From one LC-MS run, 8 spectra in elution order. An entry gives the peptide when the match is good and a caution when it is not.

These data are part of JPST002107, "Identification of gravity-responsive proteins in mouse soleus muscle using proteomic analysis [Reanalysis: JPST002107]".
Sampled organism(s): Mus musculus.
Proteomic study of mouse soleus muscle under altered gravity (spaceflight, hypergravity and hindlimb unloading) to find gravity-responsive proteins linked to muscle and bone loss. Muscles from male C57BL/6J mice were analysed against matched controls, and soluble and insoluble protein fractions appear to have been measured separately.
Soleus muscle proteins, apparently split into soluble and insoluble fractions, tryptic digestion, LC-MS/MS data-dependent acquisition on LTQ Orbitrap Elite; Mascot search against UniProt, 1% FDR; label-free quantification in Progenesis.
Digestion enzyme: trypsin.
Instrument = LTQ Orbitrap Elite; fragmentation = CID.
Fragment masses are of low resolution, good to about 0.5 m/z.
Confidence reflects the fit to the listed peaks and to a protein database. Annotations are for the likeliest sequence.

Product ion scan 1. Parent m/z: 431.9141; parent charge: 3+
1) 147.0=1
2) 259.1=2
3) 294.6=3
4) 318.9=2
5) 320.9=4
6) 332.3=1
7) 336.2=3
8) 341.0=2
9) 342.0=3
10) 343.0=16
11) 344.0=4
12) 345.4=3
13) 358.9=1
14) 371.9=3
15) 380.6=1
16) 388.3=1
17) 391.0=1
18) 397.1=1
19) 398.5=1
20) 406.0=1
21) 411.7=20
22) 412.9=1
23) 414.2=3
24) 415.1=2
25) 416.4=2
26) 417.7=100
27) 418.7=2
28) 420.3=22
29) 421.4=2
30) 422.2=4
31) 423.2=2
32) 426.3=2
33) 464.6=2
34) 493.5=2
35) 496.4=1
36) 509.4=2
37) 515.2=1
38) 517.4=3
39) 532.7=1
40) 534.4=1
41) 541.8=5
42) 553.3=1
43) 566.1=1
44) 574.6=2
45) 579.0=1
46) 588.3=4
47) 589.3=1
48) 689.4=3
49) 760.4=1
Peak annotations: 588.3: y5 | 689.4: y6 +T | 336.2: y6-18^2 | 371.9: y7-18^2 | 589.3: y5 iso1
Candidate sequences:
1. HK[+43.0058]PKATAEQLK 20%
2. [+43.0058]-HKPKATAEQLK 15%
3. something unlisted 65%

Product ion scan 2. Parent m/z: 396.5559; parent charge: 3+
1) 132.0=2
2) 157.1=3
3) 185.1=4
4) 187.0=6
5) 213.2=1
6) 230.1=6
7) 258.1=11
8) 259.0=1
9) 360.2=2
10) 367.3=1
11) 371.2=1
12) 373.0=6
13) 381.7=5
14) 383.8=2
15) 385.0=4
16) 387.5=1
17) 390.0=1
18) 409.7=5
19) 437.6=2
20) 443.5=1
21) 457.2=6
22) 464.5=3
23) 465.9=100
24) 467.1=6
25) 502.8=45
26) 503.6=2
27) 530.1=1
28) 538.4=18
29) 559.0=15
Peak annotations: 373.0: y3 +LLK | 187.0: y3^2 | 559.0: y4 +E[+57.0215] | 465.9: y7^2 +EEL | 258.1: b2 +EK | 464.5: b7^2 | 230.1: a2
Candidate sequences:
1. EKEELE[+57.0215]LLK 45%
2. EKEE[+57.0215]LELLK 15%
3. EKE[+57.0215]ELELLK 5%
4. something unlisted 35%

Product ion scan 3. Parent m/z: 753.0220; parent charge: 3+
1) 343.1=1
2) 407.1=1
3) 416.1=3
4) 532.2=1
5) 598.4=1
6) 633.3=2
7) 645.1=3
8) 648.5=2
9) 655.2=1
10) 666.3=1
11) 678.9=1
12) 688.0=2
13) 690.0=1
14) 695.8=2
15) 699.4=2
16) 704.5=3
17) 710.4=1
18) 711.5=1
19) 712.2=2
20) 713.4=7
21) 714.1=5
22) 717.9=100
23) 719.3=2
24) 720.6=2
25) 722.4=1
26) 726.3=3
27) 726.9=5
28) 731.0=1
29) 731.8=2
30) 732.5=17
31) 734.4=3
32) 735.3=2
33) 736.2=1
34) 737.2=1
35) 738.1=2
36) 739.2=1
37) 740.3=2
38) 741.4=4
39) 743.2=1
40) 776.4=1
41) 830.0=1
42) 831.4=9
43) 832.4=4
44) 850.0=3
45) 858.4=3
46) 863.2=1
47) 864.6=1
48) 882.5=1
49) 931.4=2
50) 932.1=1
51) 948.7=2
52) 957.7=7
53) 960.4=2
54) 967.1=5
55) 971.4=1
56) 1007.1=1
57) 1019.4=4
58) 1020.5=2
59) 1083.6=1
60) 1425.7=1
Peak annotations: 734.4: y6 | 831.4: y7 +P | 416.1: y7^2 | 688.0: y13^2 | 957.7: y20^2 | 712.2: b8 | 713.4: b16^2 | 704.5: b16-18^2 | 741.4: a9 | 832.4: y7 iso1
Candidate sequences:
1. DKVPSAGGGIGDGGQEPTTGNWR at M+1 60%
2. DKVPSAGGGIGDGGQ[+0.9840]EPTTGNWR 25%
3. something unlisted 15%

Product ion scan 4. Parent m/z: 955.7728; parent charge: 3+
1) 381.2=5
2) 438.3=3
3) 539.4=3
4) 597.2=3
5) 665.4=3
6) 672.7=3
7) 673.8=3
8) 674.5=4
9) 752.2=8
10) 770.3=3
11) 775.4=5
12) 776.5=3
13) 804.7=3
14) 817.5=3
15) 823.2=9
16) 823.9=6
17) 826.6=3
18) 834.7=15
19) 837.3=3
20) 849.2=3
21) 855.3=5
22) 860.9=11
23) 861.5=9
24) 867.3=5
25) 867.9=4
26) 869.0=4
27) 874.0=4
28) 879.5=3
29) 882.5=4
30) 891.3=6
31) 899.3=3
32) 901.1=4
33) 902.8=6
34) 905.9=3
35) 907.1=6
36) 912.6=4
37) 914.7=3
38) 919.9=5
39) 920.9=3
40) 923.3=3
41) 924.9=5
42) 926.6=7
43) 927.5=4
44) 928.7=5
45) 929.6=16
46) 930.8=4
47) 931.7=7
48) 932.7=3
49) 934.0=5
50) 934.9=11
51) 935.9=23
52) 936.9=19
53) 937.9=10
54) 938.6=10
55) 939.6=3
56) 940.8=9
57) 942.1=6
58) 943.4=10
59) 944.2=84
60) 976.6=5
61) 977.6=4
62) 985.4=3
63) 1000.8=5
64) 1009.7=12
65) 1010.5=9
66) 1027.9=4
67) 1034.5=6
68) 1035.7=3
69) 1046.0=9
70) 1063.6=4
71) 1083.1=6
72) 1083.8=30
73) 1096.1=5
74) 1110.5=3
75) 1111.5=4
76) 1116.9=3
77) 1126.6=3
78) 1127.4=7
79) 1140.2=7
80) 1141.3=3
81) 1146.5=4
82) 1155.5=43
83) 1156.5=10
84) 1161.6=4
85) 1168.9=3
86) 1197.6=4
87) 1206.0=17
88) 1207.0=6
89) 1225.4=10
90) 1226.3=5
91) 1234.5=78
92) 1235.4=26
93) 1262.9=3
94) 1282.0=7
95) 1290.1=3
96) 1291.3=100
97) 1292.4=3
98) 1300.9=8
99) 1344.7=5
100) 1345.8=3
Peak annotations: nothing assigned
Candidate sequences: not identified

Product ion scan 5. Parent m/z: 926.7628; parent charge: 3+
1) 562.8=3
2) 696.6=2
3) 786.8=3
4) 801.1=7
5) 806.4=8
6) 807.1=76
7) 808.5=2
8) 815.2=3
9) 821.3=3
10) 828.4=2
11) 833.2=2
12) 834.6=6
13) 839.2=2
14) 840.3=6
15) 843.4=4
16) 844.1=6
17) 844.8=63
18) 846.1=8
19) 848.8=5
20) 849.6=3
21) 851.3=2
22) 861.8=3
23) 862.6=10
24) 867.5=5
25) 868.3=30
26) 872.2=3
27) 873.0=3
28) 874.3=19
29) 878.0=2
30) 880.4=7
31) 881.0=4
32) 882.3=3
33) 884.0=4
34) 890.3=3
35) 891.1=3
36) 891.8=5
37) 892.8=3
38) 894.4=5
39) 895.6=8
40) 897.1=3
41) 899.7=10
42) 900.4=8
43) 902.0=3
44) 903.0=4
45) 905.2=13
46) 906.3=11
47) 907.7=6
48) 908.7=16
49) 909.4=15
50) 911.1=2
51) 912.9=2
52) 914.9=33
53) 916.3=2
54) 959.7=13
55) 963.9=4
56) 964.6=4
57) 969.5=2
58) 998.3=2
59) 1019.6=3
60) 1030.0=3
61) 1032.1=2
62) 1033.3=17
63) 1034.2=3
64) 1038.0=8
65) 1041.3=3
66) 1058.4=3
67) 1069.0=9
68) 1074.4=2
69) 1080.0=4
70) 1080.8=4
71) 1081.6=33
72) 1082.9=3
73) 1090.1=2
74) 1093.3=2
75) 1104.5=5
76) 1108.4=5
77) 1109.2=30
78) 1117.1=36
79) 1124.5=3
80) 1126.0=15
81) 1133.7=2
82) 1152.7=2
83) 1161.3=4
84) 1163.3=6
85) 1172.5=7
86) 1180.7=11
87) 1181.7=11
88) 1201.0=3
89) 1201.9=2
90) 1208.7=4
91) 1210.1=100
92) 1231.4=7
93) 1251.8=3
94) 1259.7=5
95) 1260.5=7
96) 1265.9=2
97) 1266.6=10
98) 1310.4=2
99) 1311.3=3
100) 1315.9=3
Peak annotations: 1033.3: y17^2 | 1069.0: y18^2 +A | 1126.0: y19^2 +N | 1210.1: y21^2 +PA | 807.1: y21^3 | 1266.6: y22^2 +L | 844.8: y22^3 | 899.7: b17^2 | 1117.1: y19-18^2 | 959.7: y16^2 or b18-17^2
Candidate sequences:
1. FVLPANAFASPLQNPDN[+0.9840]HC[+57.0215]FC[+57.0215]TEK 85%
2. something unlisted 15%
Elemental formula: C123H180N32O38S2 | Mass error: +3.2 ppm | Cleavages seen: 6 of 23

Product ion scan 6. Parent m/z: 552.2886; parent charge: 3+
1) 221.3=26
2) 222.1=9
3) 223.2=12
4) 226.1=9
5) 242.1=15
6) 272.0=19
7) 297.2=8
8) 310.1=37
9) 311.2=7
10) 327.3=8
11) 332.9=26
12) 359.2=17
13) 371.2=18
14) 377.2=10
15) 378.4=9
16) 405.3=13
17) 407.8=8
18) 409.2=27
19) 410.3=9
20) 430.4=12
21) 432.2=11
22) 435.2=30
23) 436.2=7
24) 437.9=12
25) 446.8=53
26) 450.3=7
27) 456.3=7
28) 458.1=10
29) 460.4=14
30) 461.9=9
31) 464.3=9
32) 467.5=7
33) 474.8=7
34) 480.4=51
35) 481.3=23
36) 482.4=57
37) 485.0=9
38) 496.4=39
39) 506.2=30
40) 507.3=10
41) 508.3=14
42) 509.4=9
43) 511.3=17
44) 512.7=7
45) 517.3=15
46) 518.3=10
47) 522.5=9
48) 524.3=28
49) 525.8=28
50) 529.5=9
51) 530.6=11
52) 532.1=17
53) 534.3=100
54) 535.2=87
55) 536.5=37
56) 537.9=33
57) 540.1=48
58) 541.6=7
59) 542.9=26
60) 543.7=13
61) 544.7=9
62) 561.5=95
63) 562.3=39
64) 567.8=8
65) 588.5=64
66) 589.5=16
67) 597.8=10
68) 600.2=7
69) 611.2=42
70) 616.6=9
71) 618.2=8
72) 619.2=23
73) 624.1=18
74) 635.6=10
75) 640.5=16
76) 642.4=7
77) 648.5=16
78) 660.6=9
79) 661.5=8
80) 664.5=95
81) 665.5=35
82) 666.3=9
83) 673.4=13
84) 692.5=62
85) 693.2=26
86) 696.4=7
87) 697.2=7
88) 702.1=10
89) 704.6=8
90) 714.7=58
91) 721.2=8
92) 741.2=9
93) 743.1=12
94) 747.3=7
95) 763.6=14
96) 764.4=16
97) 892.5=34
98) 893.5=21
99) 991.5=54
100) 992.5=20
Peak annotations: 310.1: y2 +YK | 409.2: y3 +V | 480.4: y4 +A | 664.5: y6 +LA | 332.9: y6^2 | 763.6: y7 +V | 561.5: y10^2 +TEK | 611.2: y11^2 +V | 692.5: y12^2 +Y | 435.2: b3 +C[+57.0215]Q[-17.0265]Y | 534.3: b4 +V | 764.4: b6 +TE | 892.5: b7 +K | 991.5: b8 +V | 496.4: b8^2 | 588.5: b10^2 +LA | 624.1: b11^2 +A | 673.4: b12^2 +V | 747.3: b6-17 | 410.3: y3 iso1 | 436.2: b3 iso1 | 665.5: y6 iso1 | 893.5: b7 iso1 | 992.5: b8 iso1
Candidate sequences:
1. C[+57.0215]Q[-17.0265]YVTEKVLAAVYK 90%
Elemental formula: C76H119N17O22S | Mass error: +0.2 ppm | Cleavages seen: 9 of 13

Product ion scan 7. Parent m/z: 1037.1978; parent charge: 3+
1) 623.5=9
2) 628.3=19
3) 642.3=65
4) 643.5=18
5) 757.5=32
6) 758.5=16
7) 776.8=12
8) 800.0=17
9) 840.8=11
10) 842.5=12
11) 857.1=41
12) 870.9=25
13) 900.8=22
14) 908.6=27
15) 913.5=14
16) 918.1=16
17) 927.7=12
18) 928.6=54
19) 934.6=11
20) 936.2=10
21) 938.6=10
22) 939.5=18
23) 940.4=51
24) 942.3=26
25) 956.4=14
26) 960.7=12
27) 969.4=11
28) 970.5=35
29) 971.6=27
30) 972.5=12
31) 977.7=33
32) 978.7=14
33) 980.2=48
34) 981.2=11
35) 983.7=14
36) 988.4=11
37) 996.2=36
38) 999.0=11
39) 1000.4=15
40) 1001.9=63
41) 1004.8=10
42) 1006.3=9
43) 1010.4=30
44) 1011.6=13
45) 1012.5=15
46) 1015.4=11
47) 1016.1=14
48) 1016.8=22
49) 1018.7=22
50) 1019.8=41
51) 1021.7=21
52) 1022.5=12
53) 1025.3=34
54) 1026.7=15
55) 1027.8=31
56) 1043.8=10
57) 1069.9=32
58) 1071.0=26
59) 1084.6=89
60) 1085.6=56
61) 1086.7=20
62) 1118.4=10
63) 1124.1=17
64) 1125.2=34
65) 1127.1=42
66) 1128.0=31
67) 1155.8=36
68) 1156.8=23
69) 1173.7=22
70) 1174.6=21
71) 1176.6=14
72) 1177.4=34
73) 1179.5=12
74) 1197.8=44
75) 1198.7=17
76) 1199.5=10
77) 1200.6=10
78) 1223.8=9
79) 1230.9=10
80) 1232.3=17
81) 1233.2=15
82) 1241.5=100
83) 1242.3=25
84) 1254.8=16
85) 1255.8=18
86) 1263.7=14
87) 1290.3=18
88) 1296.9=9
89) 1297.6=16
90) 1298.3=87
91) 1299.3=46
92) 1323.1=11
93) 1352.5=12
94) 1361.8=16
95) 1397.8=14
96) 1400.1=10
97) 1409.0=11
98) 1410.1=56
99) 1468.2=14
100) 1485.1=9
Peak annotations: 642.3: y5 | 913.5: y8 +GVD | 970.5: y9 +G | 1027.8: y10 +G | 1084.6: y11 +G | 1197.8: y12 +L | 1397.8: y14 +SL | 800.0: y16^2 +NS | 977.7: y20^2 | 1241.5: y25^2 | 1361.8: y27^2 +KL | 1155.8: b11 | 1254.8: b12 +V | 757.5: y6 or b7 | 1069.9: y22^2 or b22^2 | 1127.1: y23^2 or b24^2 | 1176.6: y24^2 or b25^2 | 643.5: y5 iso1 | 1085.6: y11 iso1 | 1156.8: b11 iso1 | 1198.7: y12 iso1
Candidate sequences:
1. GDITKLEVDAIVNAANSSLLGGGGVDGC[+57.0215]IHR at M+1 85%
2. something unlisted 15%
Elemental formula: C130H218N40O46S | Cleavages seen: 12 of 30

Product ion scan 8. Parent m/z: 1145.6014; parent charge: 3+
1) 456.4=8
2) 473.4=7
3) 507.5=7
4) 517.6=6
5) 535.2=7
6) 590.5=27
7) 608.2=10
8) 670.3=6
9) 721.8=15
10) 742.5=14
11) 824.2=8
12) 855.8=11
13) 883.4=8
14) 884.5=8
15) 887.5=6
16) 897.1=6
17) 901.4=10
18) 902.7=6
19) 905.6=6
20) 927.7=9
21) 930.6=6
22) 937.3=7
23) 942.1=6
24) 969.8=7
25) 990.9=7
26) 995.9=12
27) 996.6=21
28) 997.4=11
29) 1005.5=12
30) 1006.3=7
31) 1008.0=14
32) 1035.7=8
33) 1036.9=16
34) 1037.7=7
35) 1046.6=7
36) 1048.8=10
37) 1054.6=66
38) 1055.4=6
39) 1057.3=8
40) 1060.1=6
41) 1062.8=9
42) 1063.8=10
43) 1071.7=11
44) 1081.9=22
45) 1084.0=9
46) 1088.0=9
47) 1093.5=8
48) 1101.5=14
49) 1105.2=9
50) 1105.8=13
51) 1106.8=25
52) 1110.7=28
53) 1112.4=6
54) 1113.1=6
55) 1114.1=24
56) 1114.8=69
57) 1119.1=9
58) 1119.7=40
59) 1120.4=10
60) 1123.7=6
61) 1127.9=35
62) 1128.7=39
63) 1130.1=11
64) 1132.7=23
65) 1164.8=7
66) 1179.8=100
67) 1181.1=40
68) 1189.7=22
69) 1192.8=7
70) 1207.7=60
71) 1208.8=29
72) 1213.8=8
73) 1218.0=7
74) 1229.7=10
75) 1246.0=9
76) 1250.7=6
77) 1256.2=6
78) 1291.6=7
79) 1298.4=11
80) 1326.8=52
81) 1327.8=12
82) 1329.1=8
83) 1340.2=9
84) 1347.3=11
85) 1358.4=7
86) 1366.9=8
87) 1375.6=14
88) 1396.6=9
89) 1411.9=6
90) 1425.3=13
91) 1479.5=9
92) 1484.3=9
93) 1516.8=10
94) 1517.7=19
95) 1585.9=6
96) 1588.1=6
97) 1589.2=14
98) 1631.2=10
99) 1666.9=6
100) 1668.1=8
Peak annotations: 473.4: y5 | 742.5: y8 +GVI | 855.8: y9 +L | 1179.8: y13 | 590.5: y13^2 | 1326.8: y14 +F | 1589.2: y16 +YV | 1114.1: y23^2 | 1164.8: y24^2 +T | 1517.7: y30^2 | 1106.8: b10 | 1207.7: b11 +T | 1054.6: b20^2 | 1127.9: b21^2 +F | 1375.6: b27^2 | 456.4: y5-17 | 1189.7: b11-18 | 1208.8: b11 iso1 | 1327.8: y14 iso1
Candidate sequences:
1. SVTLEDGRTFTPGQGNNAYVFPGVALGVIAGGIR at M+1 60%
2. SVTLEDGRTFTPGQGN[+0.9840]NAYVFPGVALGVIAGGIR 20%
3. SVTLEDGRTFTPGQGNN[+0.9840]AYVFPGVALGVIAGGIR 5%
4. something unlisted 15%